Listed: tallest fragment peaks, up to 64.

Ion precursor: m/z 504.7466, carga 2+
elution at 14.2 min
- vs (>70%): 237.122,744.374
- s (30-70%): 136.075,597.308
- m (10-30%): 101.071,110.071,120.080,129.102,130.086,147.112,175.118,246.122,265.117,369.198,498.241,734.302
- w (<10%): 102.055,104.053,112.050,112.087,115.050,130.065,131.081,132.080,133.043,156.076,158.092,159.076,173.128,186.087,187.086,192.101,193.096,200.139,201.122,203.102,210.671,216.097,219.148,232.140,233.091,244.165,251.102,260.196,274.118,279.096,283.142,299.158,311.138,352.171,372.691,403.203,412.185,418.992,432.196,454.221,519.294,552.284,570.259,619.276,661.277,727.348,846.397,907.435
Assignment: TYFVEHGR - 99%
Modifications: none; Error: -3.8 ppm; Explained intensity: 63%; Backbone bonds with an ion: 7 of 7; Protein match: Hatching enzyme-like (LOC116291179, A0A6P8HNG7); Protein positions: 104-111; Precursor neutral mass: 1007.479 Da; Specificity: one end was not made by the enzyme; Order taken from the database: none
Explained peaks:
102.055  imm. E
110.071  imm. H
112.087  imm. R-NH3
120.080  imm. F
136.075  imm. Y
158.092  y1-NH3+
175.118  y1+
232.140  y2+
237.122  a2+
265.117  b2+
283.142  YF-CO internal
299.158  y5++
311.138  YF internal
352.171  y3-NH3+
369.198  y3+
372.691  y6++
412.185  b3+
454.221  y7++
498.241  y4+
597.308  y5+
727.348  y6-NH3+
744.374  y6+
907.435  y7+

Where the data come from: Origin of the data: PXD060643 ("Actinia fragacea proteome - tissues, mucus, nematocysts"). The sample was prepared from Actinia fragacea. Sample details: extract: SDT buffer protein extract, trypsin digest. Peptides were produced with trypsin as the protease. Setup: Q Exactive HF, HCD.